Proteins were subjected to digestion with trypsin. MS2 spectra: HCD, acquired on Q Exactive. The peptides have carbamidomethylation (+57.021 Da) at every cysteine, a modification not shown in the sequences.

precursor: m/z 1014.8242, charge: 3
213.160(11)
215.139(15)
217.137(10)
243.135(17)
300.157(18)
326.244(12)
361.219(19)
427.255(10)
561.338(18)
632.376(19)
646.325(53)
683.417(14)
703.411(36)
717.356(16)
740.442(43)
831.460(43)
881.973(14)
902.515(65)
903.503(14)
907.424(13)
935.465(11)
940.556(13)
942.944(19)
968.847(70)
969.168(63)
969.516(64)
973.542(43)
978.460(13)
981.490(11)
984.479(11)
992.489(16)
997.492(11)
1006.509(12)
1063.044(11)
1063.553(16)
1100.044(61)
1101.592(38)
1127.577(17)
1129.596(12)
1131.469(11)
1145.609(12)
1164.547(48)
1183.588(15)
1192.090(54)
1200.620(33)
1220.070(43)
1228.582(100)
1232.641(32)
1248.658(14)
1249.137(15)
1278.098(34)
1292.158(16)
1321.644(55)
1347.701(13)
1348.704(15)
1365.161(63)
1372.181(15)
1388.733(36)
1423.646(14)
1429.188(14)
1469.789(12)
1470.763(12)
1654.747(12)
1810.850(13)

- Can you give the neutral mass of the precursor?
  Result 3041.451 Da; calc: (m/z − 1.00728) × 3.

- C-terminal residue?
  Arginine, i.e. R.

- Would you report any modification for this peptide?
  No reportable modification.

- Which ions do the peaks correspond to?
  361.219: y3, 561.338: y5, 632.376: y6, 703.411: y7, 831.460: y8, 902.515: y9, 973.542: y10, 1101.592: y11, 1232.641: y12, 1388.733: y14, 881.973: y17++, 1063.044: y20++, 1127.577: y21++, 1192.090: y22++, 1248.658: y23++, 1292.158: y24++, 1372.181: y25++, 1429.188: y26++, 1654.747: b14, 1810.850: b16, 1183.588: y22-NH3++, 1063.553: y20++ isotope

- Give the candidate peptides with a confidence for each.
  1. NANCSIEESFQRFAGVMQAAQAASISVR: very high, 99%